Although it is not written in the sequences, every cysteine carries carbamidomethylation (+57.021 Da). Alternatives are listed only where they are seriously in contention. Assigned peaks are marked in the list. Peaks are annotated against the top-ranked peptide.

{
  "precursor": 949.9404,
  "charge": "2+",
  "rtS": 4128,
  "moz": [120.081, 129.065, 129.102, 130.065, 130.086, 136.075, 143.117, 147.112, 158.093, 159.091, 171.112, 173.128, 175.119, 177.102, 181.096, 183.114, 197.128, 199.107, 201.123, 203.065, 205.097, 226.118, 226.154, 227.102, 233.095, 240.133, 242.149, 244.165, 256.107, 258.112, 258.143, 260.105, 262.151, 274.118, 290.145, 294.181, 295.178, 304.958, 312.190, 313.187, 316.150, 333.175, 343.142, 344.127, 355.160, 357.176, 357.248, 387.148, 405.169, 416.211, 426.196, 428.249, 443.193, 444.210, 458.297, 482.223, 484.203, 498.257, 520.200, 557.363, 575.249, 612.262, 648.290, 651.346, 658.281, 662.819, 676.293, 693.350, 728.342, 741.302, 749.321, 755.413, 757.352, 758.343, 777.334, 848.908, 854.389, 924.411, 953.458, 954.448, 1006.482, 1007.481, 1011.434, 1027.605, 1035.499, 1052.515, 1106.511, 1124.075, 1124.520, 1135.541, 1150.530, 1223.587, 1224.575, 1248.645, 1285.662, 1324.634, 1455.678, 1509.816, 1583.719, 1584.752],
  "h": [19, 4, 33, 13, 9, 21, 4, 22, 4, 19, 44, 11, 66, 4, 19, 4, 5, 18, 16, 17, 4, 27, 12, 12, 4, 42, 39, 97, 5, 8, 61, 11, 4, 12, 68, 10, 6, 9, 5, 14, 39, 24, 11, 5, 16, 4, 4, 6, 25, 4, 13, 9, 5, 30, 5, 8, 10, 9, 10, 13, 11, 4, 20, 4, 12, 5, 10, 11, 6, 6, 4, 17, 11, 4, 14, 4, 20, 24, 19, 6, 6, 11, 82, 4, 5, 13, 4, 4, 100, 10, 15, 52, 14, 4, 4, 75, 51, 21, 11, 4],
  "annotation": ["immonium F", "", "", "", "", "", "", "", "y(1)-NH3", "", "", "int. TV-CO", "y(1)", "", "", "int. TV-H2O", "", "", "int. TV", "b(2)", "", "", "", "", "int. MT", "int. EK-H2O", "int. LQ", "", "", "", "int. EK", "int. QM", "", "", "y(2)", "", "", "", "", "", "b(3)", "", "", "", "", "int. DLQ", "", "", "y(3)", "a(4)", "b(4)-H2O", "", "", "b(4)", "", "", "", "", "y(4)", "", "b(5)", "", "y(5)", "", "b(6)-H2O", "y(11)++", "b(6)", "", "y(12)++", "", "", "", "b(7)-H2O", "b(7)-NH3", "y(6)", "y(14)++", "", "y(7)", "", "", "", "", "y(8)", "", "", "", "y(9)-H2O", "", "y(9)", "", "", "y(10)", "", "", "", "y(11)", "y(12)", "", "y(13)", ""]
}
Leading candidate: SDLQMTVLSFEKDDDR 0.99
PTMs: none
Monoisotopic mass: 1897.8728 Da
Intensity explained: 56%
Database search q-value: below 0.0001
Organism: Mus musculus
Precursor neutral mass: 1897.866 Da

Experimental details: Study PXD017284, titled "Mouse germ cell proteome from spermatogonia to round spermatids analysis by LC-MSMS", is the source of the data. Organism(s): Mus musculus. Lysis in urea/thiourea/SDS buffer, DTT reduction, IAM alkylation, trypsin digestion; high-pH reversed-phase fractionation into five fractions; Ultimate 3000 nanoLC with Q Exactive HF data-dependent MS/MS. Sample conditions: material: male germ cells; fraction: fraction 1. Proteins were cut into peptides with trypsin. Instrument: Q Exactive HF (fragmentation by HCD).